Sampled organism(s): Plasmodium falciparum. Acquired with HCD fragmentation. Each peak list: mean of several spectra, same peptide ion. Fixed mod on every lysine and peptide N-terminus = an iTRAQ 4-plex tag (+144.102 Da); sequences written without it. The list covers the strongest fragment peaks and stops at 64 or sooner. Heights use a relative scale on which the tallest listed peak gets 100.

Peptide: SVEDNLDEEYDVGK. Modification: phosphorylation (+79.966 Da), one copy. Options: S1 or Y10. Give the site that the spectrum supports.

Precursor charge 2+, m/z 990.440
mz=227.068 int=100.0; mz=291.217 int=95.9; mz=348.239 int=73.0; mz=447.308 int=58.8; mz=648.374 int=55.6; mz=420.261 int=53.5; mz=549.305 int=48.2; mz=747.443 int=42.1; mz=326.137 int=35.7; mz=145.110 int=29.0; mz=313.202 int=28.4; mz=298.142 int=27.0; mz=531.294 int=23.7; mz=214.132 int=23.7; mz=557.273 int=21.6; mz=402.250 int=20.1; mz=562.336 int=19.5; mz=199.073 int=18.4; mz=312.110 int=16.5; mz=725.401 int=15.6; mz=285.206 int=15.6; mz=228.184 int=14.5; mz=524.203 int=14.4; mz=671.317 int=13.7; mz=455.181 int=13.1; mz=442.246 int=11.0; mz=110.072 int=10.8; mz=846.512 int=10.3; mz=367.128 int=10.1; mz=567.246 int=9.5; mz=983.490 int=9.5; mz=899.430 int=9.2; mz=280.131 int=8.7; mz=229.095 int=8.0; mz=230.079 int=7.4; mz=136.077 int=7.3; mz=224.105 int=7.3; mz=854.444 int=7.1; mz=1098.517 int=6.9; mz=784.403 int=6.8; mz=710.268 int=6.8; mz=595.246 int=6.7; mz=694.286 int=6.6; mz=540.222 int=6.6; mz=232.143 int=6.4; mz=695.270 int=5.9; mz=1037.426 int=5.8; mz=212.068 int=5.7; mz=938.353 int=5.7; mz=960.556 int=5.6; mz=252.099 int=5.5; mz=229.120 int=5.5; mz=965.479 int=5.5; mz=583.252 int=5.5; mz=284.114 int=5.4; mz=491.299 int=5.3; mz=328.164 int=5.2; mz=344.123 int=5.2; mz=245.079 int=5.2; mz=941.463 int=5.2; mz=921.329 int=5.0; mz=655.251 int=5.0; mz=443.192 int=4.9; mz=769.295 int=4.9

The residue carrying it is S1: S[Phospho]VEDNLDEEYDVGK. A fit to b1 at 312.110, y5 at 725.401 and y7 at 983.490 is obtained with S1 and not with Y10.

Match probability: 99%
Fragment ions: 291.217 (y1); 348.239 (y2); 447.308 (y3); 562.336 (y4); 725.401 (y5); 854.444 (y6); 983.490 (y7); 1098.517 (y8); 312.110 (b1); 540.222 (b3); 655.251 (b4); 769.295 (b5); 965.479 (y7-H2O); 313.202 (b2-H3PO4); 442.246 (b3-H3PO4); 557.273 (b4-H3PO4); 671.317 (b5-H3PO4); 784.403 (b6-H3PO4); 899.430 (b7-H3PO4); 284.114 (a1); 941.463 (prec-H3PO4(2+)); 136.077 (immonium Y); 145.110 (cleaved tag)